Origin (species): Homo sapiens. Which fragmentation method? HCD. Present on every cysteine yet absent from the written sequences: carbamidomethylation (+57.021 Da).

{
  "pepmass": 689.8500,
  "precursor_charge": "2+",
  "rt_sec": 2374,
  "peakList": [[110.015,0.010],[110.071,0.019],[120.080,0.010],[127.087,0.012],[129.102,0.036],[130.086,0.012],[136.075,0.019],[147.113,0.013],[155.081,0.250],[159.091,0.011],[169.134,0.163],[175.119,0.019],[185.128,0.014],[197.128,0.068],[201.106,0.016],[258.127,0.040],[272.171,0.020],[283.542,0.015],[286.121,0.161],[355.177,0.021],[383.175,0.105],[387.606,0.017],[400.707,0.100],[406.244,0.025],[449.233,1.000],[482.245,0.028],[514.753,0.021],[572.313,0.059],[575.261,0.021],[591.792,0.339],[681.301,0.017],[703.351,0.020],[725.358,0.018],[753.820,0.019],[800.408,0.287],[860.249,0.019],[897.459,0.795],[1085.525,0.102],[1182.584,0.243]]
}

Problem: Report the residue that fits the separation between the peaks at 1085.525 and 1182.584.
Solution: The match is proline (P): gap 97.059, residue mass 97.053.

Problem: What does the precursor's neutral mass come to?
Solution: 1377.685 Da, found by subtracting 1.00728 from the m/z and multiplying the difference by 2.

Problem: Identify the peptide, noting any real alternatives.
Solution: PVPGMPPMTQAPR
Confidence in the match: 0.99

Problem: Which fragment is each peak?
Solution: 175.119 = y1; 272.171 = y2; 572.313 = y5; 703.351 = y6; 800.408 = y7; 400.707 = y7²⁺; 897.459 = y8; 449.233 = y8²⁺; 514.753 = y9²⁺; 1085.525 = y10; 1182.584 = y11; 591.792 = y11²⁺; 197.128 = b2; 482.245 = b5; 169.134 = a2; 127.087 = internal PG-CO; 155.081 = internal PG; 286.121 = internal PGM; 383.175 = internal PGMP

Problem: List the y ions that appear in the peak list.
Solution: y1, y2, y5, y6, y7, y8, y9, y10 and y11.